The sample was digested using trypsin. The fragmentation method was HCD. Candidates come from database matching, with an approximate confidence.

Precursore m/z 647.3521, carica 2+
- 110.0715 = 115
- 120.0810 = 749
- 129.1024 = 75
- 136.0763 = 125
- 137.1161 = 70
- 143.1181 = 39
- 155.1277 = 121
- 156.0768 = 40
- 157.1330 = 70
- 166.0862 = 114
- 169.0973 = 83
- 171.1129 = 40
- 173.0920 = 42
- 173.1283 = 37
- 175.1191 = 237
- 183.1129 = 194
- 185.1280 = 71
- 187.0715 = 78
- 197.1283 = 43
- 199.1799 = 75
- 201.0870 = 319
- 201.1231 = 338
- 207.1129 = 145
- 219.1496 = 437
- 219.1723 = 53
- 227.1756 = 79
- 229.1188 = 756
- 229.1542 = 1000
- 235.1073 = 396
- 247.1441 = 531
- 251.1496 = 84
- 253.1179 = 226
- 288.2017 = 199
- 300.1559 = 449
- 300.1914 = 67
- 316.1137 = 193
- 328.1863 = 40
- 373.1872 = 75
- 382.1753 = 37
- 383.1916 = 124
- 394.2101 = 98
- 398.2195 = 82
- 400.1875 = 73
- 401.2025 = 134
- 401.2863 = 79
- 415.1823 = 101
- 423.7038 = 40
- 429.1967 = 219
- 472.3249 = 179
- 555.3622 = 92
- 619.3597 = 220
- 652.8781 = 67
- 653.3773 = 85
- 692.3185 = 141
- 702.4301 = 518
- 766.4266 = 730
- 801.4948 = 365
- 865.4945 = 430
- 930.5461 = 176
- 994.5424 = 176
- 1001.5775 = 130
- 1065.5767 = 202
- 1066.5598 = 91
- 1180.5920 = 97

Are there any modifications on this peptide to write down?
Yes, the peptide is modified: oxidation on M7.

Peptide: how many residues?
A total of 11 residues.

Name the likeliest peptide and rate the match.
LDAEVFM(+15.99)ALLR
Estimated confidence: 99%
Other candidates: n/a

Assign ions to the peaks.
b2 229.12
immonium F 120.08
y6 766.43
int(VF) 247.14
y6-CH4SO 702.43
b3 300.16
int(VF-CO) 219.15
y7 865.49
y7-CH4SO 801.49
a2 201.12
int(AE) 201.09
y1 175.12
y5 619.36
b4 429.20
y9 1065.58
y2 288.20
int(DAE) 316.11
y4 472.32
y8-CH4SO 930.55
y8 994.54
a4 401.20
y9-CH4SO 1001.58
int(DAEV) 415.18
y10 1180.59
y5-CH4SO 555.36
y3 401.29
int(LL) 227.18
int(DA) 187.07
int(LL-CO) 199.18
int(AL) 185.13
int(AL-CO) 157.13
int(AE-CO) 173.09

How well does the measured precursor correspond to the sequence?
+7.6 ppm, based on a calculated m/z of 647.3472.

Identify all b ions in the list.
b2, b3 and b4.